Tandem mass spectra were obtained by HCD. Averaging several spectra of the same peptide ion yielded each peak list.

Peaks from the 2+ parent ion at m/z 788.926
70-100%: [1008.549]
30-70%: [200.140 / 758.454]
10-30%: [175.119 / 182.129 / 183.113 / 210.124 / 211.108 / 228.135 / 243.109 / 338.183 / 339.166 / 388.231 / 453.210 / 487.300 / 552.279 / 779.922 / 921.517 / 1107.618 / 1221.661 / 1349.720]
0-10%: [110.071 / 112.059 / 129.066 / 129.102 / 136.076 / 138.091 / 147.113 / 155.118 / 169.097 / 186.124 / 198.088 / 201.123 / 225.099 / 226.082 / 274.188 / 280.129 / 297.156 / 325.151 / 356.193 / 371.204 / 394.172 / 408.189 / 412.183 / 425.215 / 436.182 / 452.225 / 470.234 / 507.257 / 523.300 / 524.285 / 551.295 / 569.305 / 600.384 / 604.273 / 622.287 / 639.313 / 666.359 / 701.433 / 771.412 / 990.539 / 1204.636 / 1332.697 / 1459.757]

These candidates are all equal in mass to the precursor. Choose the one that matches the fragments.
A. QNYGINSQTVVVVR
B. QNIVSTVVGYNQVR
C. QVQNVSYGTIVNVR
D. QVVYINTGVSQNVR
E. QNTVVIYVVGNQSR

Option C.

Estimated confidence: very high, 99%
Explained peaks: 136.076: Y immonium, 175.119: y1, 200.140: a2, 210.124: b2-H2O, 211.108: b2-NH3, 228.135: b2, 243.109: internal QN, 274.188: y2, 338.183: b3-H2O, 339.166: b3-NH3, 356.193: b3, 371.204: y3-NH3, 388.231: y3, 452.225: b4-H2O, 453.210: b4-NH3, 470.234: b4, 487.300: y4, 551.295: b5-H2O, 552.279: b5-NH3, 569.305: b5, 600.384: y5, 639.313: b6-NH3, 666.359: y12-H2O 2+, 701.433: y6, 758.454: y7, 779.922: precursor-H2O 2+, 921.517: y8, 990.539: y9-H2O, 1008.549: y9, 1107.618: y10, 1204.636: y11-NH3, 1221.661: y11, 1332.697: y12-NH3, 1349.720: y12